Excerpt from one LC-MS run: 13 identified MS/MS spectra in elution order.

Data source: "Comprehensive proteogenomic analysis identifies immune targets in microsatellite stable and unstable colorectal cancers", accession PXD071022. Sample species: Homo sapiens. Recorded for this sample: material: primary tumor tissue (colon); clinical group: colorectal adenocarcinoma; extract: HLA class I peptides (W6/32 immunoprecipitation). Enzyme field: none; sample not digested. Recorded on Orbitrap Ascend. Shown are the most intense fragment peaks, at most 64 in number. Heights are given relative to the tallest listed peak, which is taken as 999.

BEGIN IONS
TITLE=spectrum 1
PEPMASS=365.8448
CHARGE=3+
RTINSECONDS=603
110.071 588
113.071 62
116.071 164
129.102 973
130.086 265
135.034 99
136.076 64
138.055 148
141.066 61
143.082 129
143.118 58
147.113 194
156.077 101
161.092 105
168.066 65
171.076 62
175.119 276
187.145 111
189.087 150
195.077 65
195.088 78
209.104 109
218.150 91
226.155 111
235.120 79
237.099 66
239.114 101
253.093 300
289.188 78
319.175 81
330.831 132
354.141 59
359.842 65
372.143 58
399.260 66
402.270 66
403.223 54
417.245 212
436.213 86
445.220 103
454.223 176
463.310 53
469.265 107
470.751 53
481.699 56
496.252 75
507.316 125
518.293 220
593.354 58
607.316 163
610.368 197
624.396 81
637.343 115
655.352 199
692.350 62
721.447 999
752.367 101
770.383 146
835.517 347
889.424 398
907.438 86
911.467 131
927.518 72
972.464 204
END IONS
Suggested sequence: STHDHTIER, 99%
Monoisotopic mass: 1094.5105 Da | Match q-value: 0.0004
Fragment assignments:
Imm-H 110.071
y7-H2O 889.424
y1 175.119
y4 518.293
y3 417.245
y5 655.352
y7(2+) 454.223
b2 189.087
y6 770.383
y5-H2O 637.343
a2 161.092
y7-H2O(2+) 445.220
y6-H2O 752.367
y7 907.438
y5-H2O(2+) 319.175
prec-H2O(3+) 359.842
b2-H2O 171.076
THD internal 354.141
Another precursor seems to contribute: GSNPKAHIAAK, 3+, precursor 365.21. Ions: y1 147.113, y2 218.150, y3 289.188, y4 402.270, y6 610.368, b7 692.350, y8 835.517

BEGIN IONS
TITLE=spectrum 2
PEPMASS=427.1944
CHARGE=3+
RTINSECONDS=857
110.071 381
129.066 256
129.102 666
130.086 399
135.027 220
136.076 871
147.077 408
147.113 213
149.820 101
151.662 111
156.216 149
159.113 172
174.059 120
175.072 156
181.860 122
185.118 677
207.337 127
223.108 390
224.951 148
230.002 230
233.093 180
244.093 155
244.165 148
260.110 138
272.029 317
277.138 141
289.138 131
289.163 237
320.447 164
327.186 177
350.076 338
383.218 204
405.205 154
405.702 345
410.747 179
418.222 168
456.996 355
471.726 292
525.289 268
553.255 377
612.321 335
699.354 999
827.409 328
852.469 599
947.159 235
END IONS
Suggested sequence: SSYDQSSVHNR, 99%
Monoisotopic mass: 1278.5589 Da | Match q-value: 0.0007
Fragment assignments:
y6 699.354
Imm-Y 136.076
a2 147.077
Imm-H 110.071
y9(2+) 553.255
y5 612.321
y7 827.409
y8(2+) 471.726
y4 525.289
y2 289.163
b2 175.072
y7-H2O(2+) 405.205

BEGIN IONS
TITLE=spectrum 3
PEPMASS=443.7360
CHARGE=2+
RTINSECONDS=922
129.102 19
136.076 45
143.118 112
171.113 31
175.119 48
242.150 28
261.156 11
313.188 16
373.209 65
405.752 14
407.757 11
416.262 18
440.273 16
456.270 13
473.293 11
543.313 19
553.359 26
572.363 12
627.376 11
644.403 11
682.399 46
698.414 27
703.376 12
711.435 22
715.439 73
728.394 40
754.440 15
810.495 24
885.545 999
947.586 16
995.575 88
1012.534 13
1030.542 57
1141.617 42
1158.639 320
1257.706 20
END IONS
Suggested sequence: GTGGAAVPEK, 90%
Monoisotopic mass: 885.4556 Da | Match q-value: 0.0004
Fragment assignments:
y3 373.209
y8 728.394
y1-H2O 129.102
y5 543.313
Another precursor seems to contribute: AVAAVAARR, 2+, precursor 442.78. Ions: b2 171.113, y1 175.119, b3 242.150, b4 313.188, y4 473.293, y5 572.363

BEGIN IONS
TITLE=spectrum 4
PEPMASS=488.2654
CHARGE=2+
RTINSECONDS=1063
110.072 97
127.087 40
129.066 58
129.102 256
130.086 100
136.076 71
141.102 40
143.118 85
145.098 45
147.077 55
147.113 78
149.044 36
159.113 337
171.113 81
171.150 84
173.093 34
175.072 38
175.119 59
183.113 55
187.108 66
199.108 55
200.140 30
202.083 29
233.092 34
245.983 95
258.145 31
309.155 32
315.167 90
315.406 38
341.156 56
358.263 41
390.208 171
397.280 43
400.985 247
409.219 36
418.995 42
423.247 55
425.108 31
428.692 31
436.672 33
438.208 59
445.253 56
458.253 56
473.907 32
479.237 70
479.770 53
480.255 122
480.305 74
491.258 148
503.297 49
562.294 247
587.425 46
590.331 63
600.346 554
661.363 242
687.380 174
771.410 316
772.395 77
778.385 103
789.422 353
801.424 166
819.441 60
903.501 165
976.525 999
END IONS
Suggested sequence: SVQVATSQR, 99%
Monoisotopic mass: 974.5145 Da | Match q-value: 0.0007
Fragment assignments:
y7 789.422
a2 159.113
y7-H2O 771.410
y5 562.294
y6 661.363
y3 390.208
y4 491.258
b3 315.167
y7-NH3 772.395
b2 187.108
y1 175.119

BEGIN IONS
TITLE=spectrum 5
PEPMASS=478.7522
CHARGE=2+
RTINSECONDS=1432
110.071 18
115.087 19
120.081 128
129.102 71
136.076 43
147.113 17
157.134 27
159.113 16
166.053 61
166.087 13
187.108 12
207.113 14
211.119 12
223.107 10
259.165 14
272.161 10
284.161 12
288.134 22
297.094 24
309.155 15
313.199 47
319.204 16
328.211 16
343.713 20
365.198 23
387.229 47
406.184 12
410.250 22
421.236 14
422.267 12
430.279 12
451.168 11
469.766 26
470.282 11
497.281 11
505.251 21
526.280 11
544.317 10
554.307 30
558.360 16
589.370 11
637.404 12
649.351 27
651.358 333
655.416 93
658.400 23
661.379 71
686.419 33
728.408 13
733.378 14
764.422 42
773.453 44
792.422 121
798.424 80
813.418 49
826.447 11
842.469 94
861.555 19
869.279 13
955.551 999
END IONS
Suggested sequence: ASFPGHNVK, 99%
Monoisotopic mass: 955.4876 Da | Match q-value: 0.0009
Fragment assignments:
y6 651.358
Imm-F 120.081
y7 798.424
y1-H2O 129.102
y5 554.307
b3-H2O 288.134
PGHNV internal 505.251
Imm-H 110.071
y1 147.113
PGHN internal 406.184
y4 497.281

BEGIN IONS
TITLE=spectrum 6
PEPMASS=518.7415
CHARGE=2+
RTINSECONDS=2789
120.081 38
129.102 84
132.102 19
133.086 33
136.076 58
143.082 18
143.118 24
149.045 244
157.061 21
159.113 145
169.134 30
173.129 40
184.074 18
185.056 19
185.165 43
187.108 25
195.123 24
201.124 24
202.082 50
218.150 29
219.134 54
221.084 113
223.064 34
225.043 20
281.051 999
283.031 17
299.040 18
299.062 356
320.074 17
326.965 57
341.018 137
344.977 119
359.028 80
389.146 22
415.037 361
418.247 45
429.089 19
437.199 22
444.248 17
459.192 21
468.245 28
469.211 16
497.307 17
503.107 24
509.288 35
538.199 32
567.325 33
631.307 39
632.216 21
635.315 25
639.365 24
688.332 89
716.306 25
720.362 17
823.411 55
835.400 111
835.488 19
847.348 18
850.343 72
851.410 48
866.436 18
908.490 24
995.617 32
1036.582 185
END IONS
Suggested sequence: SNFGYSYAK, 90%
Monoisotopic mass: 1035.4662 Da | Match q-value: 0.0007
Fragment assignments:
y7 835.400
y6 688.332
y1-H2O 129.102
Imm-Y 136.076
b2 202.082
y5 631.307
Imm-F 120.081
y2 218.150
y4 468.245
y2-NH3 201.124
b4-NH3 389.146
b2-NH3 185.056
b2-H2O 184.074

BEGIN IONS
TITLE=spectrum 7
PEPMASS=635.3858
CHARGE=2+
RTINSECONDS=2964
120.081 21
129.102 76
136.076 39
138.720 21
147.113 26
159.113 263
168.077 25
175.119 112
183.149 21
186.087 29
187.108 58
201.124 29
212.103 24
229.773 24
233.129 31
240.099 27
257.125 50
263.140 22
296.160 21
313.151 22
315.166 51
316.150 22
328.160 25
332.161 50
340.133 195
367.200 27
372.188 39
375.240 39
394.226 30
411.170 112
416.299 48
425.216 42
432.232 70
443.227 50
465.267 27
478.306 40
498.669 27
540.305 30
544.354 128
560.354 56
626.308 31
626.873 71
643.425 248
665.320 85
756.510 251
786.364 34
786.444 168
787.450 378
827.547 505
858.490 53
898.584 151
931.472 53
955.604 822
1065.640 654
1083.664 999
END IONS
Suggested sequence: SVQGAALVQIKR, 99%
Monoisotopic mass: 1268.7565 Da | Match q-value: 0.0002
Fragment assignments:
y10 1083.664
y9 955.604
y7 827.547
a2 159.113
y6 756.510
y5 643.425
y8 898.584
y4 544.354
y1 175.119
prec-NH3(2+) 626.873
b2 187.108
b3 315.166
QGA internal 257.125
b5 443.227
y3 416.299
b5-H2O 425.216
y9(2+) 478.306
b4 372.188
QG internal 186.087
QGAA internal 328.160

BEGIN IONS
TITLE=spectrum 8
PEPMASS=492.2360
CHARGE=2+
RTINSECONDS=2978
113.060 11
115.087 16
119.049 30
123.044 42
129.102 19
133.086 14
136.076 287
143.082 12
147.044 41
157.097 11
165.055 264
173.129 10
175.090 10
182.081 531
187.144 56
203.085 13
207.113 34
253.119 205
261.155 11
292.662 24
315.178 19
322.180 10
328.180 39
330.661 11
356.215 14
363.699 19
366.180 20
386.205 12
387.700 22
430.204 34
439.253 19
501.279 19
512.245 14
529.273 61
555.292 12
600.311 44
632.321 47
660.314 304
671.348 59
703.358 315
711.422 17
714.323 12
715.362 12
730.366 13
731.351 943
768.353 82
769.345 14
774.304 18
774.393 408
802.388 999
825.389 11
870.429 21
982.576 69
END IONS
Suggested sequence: SARDVMAAY, 99%
Monoisotopic mass: 982.4542 Da | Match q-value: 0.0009
Fragment assignments:
b8 802.388
b7 731.351
y1 182.081
a8 774.393
a7 703.358
b6 660.314
Imm-Y 136.076
y2 253.119
b5 529.273
a6 632.321
b4 430.204
b7(2+) 366.180
b3 315.178
a5 501.279
AA-CO internal 115.087
b5-NH3 512.245
MA internal 203.085
AA internal 143.082
b7-NH3 714.323
y7 825.389
b6(2+) 330.661
MA-CO internal 175.090

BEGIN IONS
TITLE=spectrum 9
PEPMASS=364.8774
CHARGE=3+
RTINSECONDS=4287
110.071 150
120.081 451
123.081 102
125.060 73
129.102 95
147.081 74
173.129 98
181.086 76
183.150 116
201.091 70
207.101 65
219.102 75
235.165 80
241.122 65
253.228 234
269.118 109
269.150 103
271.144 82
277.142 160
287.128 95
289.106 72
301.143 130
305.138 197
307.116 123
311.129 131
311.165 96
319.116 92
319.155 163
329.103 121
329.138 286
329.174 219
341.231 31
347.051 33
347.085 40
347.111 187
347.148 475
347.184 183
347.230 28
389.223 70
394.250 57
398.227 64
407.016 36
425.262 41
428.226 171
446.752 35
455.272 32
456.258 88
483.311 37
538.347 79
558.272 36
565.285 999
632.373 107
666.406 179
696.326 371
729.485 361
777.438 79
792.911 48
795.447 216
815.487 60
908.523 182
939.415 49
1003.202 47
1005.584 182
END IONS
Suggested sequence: SPLEQLRHL, 90%
Monoisotopic mass: 1091.6087 Da | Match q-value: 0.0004
Fragment assignments:
y6 795.447
y8 1005.584
y5 666.406
Imm-H 110.071
y4 538.347
y6-H2O 777.438
y6-H2O(2+) 389.223
y6(2+) 398.227
y3 425.262

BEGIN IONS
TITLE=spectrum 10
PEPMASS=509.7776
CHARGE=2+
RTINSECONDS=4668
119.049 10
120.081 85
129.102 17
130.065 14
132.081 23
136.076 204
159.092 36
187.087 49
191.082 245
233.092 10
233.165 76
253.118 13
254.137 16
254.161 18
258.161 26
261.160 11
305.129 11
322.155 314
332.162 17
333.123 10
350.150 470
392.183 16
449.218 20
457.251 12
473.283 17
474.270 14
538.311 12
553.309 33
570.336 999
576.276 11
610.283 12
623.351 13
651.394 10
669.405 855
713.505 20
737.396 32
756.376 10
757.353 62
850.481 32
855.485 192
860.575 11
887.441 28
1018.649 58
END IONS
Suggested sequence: YWVPRNAL, 99%
Monoisotopic mass: 1017.5396 Da | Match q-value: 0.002
Fragment assignments:
y5 570.336
y6 669.405
b2 350.150
a2 322.155
Imm-Y 136.076
y7 855.485
Imm-W 159.092
y5-NH3 553.309
b3 449.218
PR internal 254.161
y4 473.283

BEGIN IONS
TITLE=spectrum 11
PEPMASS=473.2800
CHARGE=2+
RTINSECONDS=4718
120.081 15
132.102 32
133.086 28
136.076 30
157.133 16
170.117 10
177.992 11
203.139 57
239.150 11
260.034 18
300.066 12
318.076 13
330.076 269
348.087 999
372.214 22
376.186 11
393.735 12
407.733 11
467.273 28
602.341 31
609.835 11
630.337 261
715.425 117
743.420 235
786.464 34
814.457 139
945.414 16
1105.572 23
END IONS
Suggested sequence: RVPGGYLAL, 99%
Monoisotopic mass: 944.5444 Da | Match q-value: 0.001
Fragment assignments:
b6 630.337
b7 743.420
b8 814.457
a7 715.425
y2 203.139
a8 786.464
y1 132.102
a6 602.341
Imm-Y 136.076
b5 467.273
b7(2+) 372.214
b2-NH3 239.150
b8(2+) 407.733

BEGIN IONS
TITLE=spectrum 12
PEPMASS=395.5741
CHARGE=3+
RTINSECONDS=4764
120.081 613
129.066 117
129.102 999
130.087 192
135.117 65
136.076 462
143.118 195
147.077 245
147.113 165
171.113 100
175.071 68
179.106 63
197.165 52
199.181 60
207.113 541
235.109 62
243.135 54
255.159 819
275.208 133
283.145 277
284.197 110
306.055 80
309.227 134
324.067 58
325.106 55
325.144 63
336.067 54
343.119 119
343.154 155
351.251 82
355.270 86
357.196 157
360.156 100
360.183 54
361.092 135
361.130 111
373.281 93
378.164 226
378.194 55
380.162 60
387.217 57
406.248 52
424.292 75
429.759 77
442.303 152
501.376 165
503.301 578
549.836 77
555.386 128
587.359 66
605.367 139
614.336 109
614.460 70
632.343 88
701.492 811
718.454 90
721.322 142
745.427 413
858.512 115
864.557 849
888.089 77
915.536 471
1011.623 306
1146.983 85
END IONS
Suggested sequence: GVIGLLEPMKK, 99%
Monoisotopic mass: 1183.6999 Da | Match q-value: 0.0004
Fragment assignments:
a2 129.102
y4 503.301
y8 915.536
y6 745.427
y1-NH3 130.087
y1 147.113
PMK internal 357.196
y2 275.208
y7 858.512
IGL internal 284.197
y5-H2O 614.336
y5 632.343
y7(2+) 429.759
y3 406.248
Another precursor seems to contribute: SSFYSLKLIK, 3+, precursor 395.90. Ions: b2 175.071, y3 373.281, y4 501.376, y5 614.460, y6 701.492, y7 864.557, y8 1011.623

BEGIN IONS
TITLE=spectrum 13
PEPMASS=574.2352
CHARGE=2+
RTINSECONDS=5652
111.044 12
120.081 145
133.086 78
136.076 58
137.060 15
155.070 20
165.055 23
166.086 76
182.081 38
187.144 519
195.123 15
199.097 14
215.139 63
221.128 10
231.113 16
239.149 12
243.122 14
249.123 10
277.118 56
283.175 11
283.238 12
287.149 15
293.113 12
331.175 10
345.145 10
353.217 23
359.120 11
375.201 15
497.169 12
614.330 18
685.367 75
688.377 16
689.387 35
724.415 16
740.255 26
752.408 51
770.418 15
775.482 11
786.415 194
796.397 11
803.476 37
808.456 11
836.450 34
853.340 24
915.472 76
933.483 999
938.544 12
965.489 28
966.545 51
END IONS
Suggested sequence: YSMDENLEF, 90%
Monoisotopic mass: 1146.4539 Da | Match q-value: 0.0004
Fragment assignments:
Imm-F 120.081
y1 166.086
Imm-Y 136.076
y2-H2O 277.118
b6 740.255
b7 853.340
b4 497.169
Another precursor seems to contribute: TIFTARLYY, 2+, precursor 574.31. Ions: y1 182.081, b2 215.139, y2 345.145, y4 614.330, y5 685.367, y6 786.415, b7 803.476, y7 933.483, b8 966.545